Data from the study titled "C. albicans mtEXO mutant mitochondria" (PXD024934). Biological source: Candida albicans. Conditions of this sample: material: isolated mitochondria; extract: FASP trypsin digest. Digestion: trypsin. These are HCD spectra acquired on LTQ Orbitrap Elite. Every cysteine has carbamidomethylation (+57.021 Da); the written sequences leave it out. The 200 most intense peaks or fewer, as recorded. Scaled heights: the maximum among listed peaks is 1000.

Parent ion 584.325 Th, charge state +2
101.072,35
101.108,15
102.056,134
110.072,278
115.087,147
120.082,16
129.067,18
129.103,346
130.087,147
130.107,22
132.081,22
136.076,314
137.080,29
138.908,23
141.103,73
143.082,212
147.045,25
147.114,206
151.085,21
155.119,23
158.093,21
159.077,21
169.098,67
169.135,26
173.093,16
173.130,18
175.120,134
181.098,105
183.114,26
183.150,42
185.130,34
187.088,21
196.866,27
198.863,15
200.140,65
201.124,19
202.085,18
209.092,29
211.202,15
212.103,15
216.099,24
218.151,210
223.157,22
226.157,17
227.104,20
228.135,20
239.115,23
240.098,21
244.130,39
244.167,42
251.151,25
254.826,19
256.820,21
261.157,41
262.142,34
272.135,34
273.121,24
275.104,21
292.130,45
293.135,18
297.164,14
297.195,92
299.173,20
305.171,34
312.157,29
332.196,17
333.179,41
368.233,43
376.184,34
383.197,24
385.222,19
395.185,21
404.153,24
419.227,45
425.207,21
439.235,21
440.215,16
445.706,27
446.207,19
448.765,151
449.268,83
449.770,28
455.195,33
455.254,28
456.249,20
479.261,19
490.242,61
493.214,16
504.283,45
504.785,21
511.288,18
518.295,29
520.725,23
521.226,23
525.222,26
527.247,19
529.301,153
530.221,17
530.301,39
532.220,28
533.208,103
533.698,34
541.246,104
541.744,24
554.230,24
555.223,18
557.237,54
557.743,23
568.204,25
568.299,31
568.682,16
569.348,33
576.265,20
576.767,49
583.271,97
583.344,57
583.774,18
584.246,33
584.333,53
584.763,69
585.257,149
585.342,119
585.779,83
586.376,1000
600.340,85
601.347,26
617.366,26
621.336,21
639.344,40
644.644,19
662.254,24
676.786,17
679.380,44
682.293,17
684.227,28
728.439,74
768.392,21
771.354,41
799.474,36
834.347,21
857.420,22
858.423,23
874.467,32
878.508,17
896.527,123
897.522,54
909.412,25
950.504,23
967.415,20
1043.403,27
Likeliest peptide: AAEPAKAPVDAK
Assignment confidence: almost certain
Elemental formula: C51H86N14O17; Theoretical neutral mass: 1166.6295 Da; Backbone bonds with an ion: 9 of 11; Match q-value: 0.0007; From protein: Mitochondrial nucleoid protein (CAALFM_C207190CA, Q59Z25); Residues: 32-43; Species: Candida albicans; Termini: one end was not made by the enzyme; Stretches of unproven order: P8-V9
Identified fragments:
147.11	y1
218.15	y2
333.18	y3
529.30	y5
600.34	y6
728.44	y7
799.47	y8
896.53	y9
448.77	y9^2
143.08	b2
440.22	b5
639.34	b7
950.50	b10
129.10	y1-18
130.09	y1-17
200.14	y2-18
201.12	y2-17
511.29	y5-18
878.51	y9-18
504.28	y10-18^2
621.34	b7-18
115.09	a2
244.13	a3
297.20	internal PAK
312.16	internal PVD
368.23	internal PAKA
383.20	internal APVD
101.11	imm. K
102.06	imm. E
130.11	y1-18 iso1
449.27	y9^2 iso1
449.77	y9^2 iso2
504.79	y10-18^2 iso1
530.30	y5 iso1
601.35	y6 iso1
897.52	y9 iso1